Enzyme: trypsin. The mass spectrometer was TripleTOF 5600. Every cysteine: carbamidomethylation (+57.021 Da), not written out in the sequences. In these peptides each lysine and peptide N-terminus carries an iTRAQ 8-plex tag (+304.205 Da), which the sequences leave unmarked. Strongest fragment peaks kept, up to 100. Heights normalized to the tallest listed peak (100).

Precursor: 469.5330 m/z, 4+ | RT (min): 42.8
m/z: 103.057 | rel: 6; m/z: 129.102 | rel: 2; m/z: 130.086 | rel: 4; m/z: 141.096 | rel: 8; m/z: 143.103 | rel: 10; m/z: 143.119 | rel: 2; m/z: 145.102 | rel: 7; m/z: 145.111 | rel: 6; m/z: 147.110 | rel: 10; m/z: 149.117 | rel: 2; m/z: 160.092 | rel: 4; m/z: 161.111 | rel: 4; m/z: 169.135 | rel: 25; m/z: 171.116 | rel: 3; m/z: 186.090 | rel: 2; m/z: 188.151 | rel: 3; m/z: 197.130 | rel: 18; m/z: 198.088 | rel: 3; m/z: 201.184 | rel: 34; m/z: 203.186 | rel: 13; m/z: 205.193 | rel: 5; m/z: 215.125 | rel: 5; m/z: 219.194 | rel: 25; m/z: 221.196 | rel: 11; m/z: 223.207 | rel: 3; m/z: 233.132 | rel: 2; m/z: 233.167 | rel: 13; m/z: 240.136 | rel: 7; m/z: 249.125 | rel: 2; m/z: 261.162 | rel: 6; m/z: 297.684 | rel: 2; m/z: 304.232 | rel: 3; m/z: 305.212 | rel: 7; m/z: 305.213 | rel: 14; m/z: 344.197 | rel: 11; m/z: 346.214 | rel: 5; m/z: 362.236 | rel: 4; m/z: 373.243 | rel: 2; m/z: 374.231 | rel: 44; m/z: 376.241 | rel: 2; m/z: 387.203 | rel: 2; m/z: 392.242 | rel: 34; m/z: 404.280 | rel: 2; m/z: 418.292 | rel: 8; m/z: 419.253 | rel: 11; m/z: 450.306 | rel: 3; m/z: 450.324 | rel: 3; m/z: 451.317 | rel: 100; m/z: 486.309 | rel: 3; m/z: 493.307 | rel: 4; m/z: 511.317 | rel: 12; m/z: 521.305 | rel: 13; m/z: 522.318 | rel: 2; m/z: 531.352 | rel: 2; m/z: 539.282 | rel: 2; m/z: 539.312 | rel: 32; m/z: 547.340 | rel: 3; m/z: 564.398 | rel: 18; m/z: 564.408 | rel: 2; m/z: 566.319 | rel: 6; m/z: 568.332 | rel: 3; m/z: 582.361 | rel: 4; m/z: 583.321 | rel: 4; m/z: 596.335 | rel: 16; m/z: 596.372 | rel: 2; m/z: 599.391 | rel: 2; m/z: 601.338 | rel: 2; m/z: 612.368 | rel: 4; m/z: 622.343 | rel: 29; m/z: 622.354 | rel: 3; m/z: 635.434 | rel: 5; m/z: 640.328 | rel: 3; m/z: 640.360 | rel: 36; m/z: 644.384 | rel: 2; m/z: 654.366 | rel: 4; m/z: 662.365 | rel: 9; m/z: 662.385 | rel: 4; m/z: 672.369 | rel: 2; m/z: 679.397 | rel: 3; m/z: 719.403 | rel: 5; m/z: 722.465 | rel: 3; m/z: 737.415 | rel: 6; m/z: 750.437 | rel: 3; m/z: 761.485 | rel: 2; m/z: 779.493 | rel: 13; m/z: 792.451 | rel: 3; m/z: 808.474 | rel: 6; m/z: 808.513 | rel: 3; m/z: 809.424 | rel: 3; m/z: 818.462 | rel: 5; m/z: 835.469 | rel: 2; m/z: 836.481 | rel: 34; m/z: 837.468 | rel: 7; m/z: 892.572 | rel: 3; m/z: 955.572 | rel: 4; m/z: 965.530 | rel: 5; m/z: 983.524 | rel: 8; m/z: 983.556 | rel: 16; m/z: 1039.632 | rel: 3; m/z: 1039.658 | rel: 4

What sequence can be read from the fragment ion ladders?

The neutral mass of the precursor (m/z 469.5330, 4+) is 1874.103 Da.

y ladder as read from the C-terminus, with water plus a proton (19.018) as the base:
y1 451.317: +432.299 = K(+304.21)
y2 564.398: +113.081 = L/I
y3 635.434: +71.036 = A
y4 722.465: +87.031 = S
y5 779.493: +57.028 = G
y6 892.572: +113.079 = L/I
y7 1039.658: +147.086 = F
Going from the last y ion to the whole peptide (MH+): 835.45 = a stretch that the mass alone does not identify

In the b series, reading runs from the N-terminus and begins at a proton (1.007):
b1 392.242: +391.235 = S with the terminal +304.21
b2 539.312: +147.070 = F
b3 640.360: +101.048 = T
b4 737.415: +97.055 = P
b5 836.481: +99.066 = V
b6 983.556: +147.075 = F

We match the spectrum to SFTPVFLGSALK, calculated mass 1874.113 Da. The steps do not tell L from I, so the letters chosen there are not shown by the ladders.

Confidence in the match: 0.99
Peak annotations: 169.135 [int. PV-CO], 197.130 [int. PV], 249.125 [int. FT], 305.212 [whole tag], 344.197 [int. PVF], 392.242 [b1], 451.317 [y1], 511.317 [a2], 521.305 [b2-H2O], 539.312 [b2], 564.398 [y2], 612.368 [a3], 622.354 [b3-H2O], 635.434 [y3], 640.360 [b3], 719.403 [b4-H2O], 722.465 [y4], 737.415 [b4], 761.485 [y5-H2O], 779.493 [y5], 818.462 [b5-H2O], 836.481 [b5], 892.572 [y6], 965.530 [b6-H2O], 983.556 [b6], 1039.658 [y7]